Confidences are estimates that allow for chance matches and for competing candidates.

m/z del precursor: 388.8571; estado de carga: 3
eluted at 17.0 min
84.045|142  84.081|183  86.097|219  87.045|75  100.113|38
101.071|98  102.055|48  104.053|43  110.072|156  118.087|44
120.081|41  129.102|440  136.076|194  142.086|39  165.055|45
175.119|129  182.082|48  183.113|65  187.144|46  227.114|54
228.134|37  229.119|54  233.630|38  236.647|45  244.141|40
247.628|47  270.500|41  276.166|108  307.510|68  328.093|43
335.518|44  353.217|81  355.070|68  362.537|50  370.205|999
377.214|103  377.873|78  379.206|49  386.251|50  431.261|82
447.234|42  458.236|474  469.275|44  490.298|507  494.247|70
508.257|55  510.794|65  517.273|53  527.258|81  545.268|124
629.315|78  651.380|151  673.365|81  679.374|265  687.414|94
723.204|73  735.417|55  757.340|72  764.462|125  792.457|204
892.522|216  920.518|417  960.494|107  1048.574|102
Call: HRAEYMTTR (good)
Calculated monoisotopic mass: 1163.5506 Da; Precursor error: -0.9 ppm; Backbone bonds with an ion: 5 of 8; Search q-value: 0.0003; Source protein: SLIT-ROBO Rho GTPase-activating protein 1 (SRGAP1, Q7Z6B7); Residues: 471-479; Taxon: Homo sapiens; Observed mass: 1163.549 Da; Order not fixed by the main ion series: H1-E4
Annotation: E-H2O immonium = 84.045, E immonium = 102.055, M immonium = 104.053, H immonium = 110.072, Y immonium = 136.076, y1 = 175.119, b4 2+ = 247.628, y2 = 276.166, y3 = 377.214, b4 = 494.247, y4 = 508.257

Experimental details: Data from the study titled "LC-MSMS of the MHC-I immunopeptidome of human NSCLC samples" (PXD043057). The sample derives from Homo sapiens. Recorded for this sample: material: lung tumor tissue; clinical group: non-small cell lung carcinoma; extract: MHC class I immunoprecipitation (W6/32), eluted peptides. Which protease was used? None; the peptides were measured undigested. Acquired on orbitrap.